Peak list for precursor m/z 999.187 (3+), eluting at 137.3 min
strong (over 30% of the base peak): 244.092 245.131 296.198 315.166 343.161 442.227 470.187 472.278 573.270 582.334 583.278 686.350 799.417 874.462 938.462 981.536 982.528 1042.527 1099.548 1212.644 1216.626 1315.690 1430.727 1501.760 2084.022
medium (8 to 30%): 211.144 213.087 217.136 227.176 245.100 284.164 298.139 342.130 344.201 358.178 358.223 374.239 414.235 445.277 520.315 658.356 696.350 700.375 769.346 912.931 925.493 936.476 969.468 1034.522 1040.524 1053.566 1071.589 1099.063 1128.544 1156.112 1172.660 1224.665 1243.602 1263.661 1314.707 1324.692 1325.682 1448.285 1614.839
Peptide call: GADVVMILLPDEQIADVYKN[+0.9840]EVHANIK (fairly confident)
Modified residues: deamidation on N20 | Chemical formula: C133H215N33O43S | Share of listed intensity explained: 48% | Residues whose order the peaks leave open: G1-D3, P10-D11, E12-Q13, K19-V22, N25-K27
Peak assignments:
y_18^2 1042.527
b_3 244.092
b_4 343.161
internal PDEQ 470.187
y_13 1501.760
y_10 1216.626
a_4 315.166
y_11 1315.690
b_5 442.227
y_18 2084.022
b_7 686.350
y_14-NH3^2 799.417
y_5 582.334
b_6 573.270
y_12 1430.727
y_19^2 1099.063
a_5 414.235
internal PDE 342.130
y_16^2 936.476
y_14 1614.839
y_9 1053.566
internal VMI 344.201
y_4 445.277
y_3 374.239
y_11^2 658.356

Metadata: Taxon: Cupriavidus metallidurans CH34. Recorded for this sample: medium: Tris-buffered mineral salt medium with sodium gluconate. Proteins were proteolysed with trypsin. Instrument used: Orbitrap Exploris 480. Fragmentation used: HCD.